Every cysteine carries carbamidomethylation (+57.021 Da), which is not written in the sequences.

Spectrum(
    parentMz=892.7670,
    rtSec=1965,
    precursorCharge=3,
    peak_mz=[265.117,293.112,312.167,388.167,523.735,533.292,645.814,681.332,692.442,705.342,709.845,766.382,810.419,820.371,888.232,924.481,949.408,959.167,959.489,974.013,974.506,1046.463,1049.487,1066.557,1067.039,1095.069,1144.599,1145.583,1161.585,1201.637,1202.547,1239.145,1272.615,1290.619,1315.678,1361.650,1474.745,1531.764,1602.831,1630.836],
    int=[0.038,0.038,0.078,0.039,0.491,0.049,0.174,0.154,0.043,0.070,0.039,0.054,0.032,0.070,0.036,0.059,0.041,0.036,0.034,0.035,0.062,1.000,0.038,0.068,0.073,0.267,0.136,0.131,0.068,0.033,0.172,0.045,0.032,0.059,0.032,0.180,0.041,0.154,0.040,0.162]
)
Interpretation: EYLDELREIEAIGVPEDGDVESAK
Conf.: strong
Modifications: none
Formula: C115H182N28O45
Share of listed intensity explained: 70%
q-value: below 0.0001
Measured neutral mass: 2675.279 Da
Order not shown by the fragments: E1-Y2, L3-I9, G18-D19, V20-K24
Assigned peaks: 1046.463 y10, 523.735 y10^2+, 1361.650 b11, 645.814 b10^2+, 1202.547 y12, 1630.836 b14, 1531.764 b13, 681.332 b11^2+, 820.371 y8, 705.342 y7, 1161.585 b9, 1290.619 b10, 766.382 b13^2+, 533.292 y5, 1474.745 b12, 949.408 y9, 1602.831 a14, 265.117 a2, 293.112 b2, 1272.615 b10-H2O

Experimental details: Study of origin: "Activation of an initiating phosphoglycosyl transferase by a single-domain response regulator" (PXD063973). Species of origin: Myxococcus xanthus DK 1622. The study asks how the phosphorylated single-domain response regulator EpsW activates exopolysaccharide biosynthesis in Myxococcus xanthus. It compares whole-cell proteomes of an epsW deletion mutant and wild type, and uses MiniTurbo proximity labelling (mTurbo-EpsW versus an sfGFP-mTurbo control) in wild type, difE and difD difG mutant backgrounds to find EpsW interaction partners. Sample conditions: strain: DK1622 background; material: cells. The enzyme used for digestion was trypsin. Mass spectrometer: Orbitrap Exploris 480. Fragmentation method: HCD.